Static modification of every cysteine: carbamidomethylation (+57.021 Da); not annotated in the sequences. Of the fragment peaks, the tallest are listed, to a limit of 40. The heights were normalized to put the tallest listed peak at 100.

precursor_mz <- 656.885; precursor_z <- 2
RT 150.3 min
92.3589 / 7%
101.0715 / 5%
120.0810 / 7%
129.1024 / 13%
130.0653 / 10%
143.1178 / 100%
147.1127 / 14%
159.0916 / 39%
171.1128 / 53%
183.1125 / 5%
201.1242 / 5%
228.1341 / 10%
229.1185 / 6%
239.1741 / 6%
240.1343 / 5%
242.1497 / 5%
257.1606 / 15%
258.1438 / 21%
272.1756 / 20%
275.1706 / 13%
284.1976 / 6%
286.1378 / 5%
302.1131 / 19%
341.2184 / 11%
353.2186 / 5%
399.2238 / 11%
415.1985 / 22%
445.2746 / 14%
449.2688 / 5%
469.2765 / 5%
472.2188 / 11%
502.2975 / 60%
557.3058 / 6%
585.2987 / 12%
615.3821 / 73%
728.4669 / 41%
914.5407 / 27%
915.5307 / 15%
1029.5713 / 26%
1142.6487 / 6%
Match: GLLDWILGGLQK
Conf.: 0.50
Next best: GLLDWIIGGLQK [0.50]
These differ only by I and L, which have the same mass.
Identified fragments for the leading candidate: immonium Q = 101.0715 | y1-H2O = 129.1024 | a2 = 143.1178 | y1 = 147.1127 | immonium W = 159.0916 | b2 = 171.1128 | LD-CO internal = 201.1242 | LGG internal = 228.1341 | LD internal = 229.1185 | LQ internal = 242.1497 | y2-H2O = 257.1606 | y2-NH3 = 258.1438 | y2 = 275.1706 | b3 = 284.1976 | DW internal = 302.1131 | ILGG internal = 341.2184 | b4 = 399.2238 | LDW internal = 415.1985 | y4 = 445.2746 | y5 = 502.2975 | a5 = 557.3058 | b5 = 585.2987 | y6 = 615.3821 | y7 = 728.4669 | y8 = 914.5407 | y9 = 1029.5713 | y10 = 1142.6487

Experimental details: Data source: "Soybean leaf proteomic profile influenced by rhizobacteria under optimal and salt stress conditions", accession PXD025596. The sample originates from Glycine max. Sample conditions: material: leaf; setting: growth chamber, vermiculite; time: 28 days after planting. The enzyme used for digestion was trypsin. The data come from Q Exactive HF.